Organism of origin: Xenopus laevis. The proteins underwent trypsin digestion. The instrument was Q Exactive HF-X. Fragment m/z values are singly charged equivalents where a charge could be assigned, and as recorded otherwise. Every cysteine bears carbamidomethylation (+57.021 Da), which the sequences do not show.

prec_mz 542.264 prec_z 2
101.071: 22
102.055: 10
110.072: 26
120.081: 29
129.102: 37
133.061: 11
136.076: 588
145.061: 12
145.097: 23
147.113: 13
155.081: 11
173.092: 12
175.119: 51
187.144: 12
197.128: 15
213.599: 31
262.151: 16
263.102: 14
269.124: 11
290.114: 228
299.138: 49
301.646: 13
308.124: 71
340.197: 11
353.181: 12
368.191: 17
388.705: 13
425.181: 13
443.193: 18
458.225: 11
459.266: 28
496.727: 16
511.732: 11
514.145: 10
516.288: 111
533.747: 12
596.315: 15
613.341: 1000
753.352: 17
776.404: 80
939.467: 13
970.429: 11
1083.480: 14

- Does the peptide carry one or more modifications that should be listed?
  Negative.

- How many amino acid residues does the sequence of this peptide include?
  Residue count: 11.

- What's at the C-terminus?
  R, arginine.

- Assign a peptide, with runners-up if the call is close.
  {"GSYYPGGGVAR": "99%"}

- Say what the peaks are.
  {"136.08": "imm Y", "145.06": "b2", "155.08": "internal PG", "175.12": "y1", "269.12": "internal PGGG", "290.11": "b3-18", "308.12": "b3", "368.19": "internal PGGGV", "388.71": "y8^2", "459.27": "y5", "516.29": "y6", "533.75": "parent-17^2", "596.32": "y7-17", "613.34": "y7", "776.40": "y8", "939.47": "y9"}